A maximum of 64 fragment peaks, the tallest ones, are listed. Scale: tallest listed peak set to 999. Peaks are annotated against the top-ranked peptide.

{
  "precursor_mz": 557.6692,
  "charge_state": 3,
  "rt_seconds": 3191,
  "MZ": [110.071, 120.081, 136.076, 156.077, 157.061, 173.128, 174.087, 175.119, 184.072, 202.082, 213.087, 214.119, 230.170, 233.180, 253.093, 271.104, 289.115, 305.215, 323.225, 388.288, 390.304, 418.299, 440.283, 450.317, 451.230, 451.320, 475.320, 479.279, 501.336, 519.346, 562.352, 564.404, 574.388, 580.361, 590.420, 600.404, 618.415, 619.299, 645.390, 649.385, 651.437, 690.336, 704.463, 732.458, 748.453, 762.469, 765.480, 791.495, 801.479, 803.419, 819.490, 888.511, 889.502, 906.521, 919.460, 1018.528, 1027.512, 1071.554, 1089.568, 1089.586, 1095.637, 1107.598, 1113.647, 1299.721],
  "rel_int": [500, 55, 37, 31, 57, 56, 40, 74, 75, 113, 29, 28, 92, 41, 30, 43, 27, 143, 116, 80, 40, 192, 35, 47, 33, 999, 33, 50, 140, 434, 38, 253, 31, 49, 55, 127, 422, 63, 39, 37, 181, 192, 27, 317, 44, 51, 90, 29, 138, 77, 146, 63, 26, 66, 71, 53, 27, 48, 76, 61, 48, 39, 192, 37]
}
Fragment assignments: y1 451.320, b2 519.346, b3 618.415, b4 732.458, y2 564.404, b1 418.299, y3 651.437, b5 819.490, tag ion 305.215, b2-H2O 501.336, b5-H2O 801.479, b3-H2O 600.404, int. NS 202.082, y4 765.480, int. NS-H2O 184.072, b6 906.521, b6-H2O 888.511, b8-H2O 1089.586, a3 590.420, y4-NH3 748.453, int. NSS-H2O 271.104, a1 390.304, int. NS-CO 174.087, b8 1107.598, a5 791.495, int. VN 214.119, a4 704.463, int. NSS 289.115, b6-NH3 889.502
Interpretation: [+304.2071]-LTVNSSNSIK[+304.2071]
Chance of being right: 99%
Modified residues: a TMTpro tag on the N-terminus and a TMTpro tag on K10
Chemical formula: C60[13C]14H129N15[15N]4O23
Explained intensity: 63%
Bond coverage: 9 of 9
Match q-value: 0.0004
Measured neutral mass: 1669.986 Da
Order not fixed by the main ion series: none

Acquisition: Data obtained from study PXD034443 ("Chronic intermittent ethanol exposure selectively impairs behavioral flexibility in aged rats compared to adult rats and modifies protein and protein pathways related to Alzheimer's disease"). The sample under study is from Rattus norvegicus. The sample: material: hippocampus; time: young adult (8 weeks old at start); tmt mix: ethanol gavage and water gavage rats; fraction: 13. Digested with trypsin. The instrument was Q Exactive HF.